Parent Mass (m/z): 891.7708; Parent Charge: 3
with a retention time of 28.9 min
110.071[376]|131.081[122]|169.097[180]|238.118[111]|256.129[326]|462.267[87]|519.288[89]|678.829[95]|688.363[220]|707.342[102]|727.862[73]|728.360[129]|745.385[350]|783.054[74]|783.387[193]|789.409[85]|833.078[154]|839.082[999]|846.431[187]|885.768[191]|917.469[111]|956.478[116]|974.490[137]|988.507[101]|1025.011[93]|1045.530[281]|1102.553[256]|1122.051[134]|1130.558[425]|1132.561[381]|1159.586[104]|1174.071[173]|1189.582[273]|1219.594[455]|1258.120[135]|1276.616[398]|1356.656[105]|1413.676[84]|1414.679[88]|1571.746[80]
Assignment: unknown
Observed mass: 2672.291 Da

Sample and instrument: The origin of the sample is Homo sapiens. Experimental condition: material: immunoprecipitated FOXK2 protein; extract: FOXK2 immunoprecipitation, S-Trap digest. Proteins were cut into peptides with trypsin. The spectra come from Orbitrap Fusion Lumos, and fragmentation was by HCD.